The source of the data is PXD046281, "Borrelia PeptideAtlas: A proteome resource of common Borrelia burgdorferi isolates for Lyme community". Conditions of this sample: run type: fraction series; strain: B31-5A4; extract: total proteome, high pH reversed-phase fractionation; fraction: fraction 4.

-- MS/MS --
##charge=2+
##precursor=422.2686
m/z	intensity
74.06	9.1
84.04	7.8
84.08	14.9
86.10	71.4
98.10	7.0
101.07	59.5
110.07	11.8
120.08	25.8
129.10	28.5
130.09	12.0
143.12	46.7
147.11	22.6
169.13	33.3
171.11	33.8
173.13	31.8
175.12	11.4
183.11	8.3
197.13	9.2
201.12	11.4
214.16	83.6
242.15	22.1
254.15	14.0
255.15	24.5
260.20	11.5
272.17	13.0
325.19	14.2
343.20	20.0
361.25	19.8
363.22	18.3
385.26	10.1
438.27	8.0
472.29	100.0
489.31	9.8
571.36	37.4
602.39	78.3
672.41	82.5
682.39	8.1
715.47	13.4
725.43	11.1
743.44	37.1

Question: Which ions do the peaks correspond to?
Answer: 147.11 (y1+), 260.20 (y2+), 361.25 (y3+), 489.31 (y4+), 602.39 (y5+), 242.15 (b2+), 129.10 (y1-H2O+), 130.09 (y1-NH3+), 214.16 (a2+), 325.19 (int LQT-H2O), 343.20 (int LQT), 74.06 (imm(T)), 84.04 (imm(Q-NH3)), 84.08 (imm(K-NH3)), 86.10 (imm(L/I)), 101.07 (imm(Q))

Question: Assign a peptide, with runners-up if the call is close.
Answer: [+42.0106]-AKLQTIK
How sure: 99%

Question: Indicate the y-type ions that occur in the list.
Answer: y1, y2, y3, y4 and y5.

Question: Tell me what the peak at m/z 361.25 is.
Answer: Peak m/z 361.25 -> y3+: the last 3 residues (TIK), charge 1+.

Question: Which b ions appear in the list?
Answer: b2.

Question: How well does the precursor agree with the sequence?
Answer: We calculate m/z 422.2686, so the error is +0.1 ppm.